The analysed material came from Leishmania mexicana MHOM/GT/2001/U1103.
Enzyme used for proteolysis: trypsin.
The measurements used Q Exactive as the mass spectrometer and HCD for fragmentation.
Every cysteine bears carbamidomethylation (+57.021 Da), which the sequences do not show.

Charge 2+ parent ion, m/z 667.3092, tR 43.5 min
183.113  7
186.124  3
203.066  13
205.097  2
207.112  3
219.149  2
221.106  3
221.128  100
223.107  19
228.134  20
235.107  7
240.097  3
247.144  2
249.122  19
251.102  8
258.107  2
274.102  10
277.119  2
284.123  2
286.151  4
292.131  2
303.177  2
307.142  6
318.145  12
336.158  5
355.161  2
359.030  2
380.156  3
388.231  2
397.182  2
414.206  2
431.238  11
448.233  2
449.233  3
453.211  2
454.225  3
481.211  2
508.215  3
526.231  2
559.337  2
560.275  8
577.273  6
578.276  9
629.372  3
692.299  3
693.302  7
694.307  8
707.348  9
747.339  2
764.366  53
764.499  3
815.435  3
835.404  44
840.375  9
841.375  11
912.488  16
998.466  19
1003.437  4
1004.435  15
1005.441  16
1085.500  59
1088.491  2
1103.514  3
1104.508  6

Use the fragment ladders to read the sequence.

The 2+ precursor ion, m/z 667.3092, has neutral mass 1332.604 Da.

y series from the C-terminal end, starting value H2O + H+ (19.018):
y2 303.177: +284.159 = a gap (could be Q + R, in either order)
y3 431.238: +128.061 = Q
y4 560.275: +129.037 = E
y5 707.348: +147.073 = F
y6 764.366: +57.018 = G
y7 835.404: +71.038 = A
y8 998.466: +163.062 = Y
y9 1085.500: +87.034 = S
From the final y ion to the whole peptide (MH+): 248.11 = a gap (could be F + T, in either order)

b series read N-terminus first; origin at a proton (1.007):
b2 249.122: +248.115 = a gap (could be F + T, in either order)
b3 336.158: +87.036 = S

Partial sequence: <248.115>SYAGFEQ<284.159>.

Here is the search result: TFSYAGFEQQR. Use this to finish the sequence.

- TF: calculated 248.116, observed 248.115
- QR: calculated 284.160, observed 284.159
Total: 1332.610 Da calculated, 1332.604 Da from the precursor.

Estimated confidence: 90%
Fragment ions: 303.177 -> y2, 431.238 -> y3, 560.275 -> y4, 707.348 -> y5, 764.366 -> y6, 835.404 -> y7, 998.466 -> y8, 1085.500 -> y9, 249.122 -> b2, 336.158 -> b3, 286.151 -> y2-NH3, 414.206 -> y3-NH3, 747.339 -> y6-NH3, 318.145 -> b3-H2O, 481.211 -> b4-H2O, 221.128 -> a2, 205.097 -> int(GF), 207.112 -> int(FS-CO), 223.107 -> int(SY-CO), 235.107 -> int(FS), 240.097 -> int(EQ-H2O), 251.102 -> int(SY), 258.107 -> int(EQ), 277.119 -> int(FE), 292.131 -> int(YAG)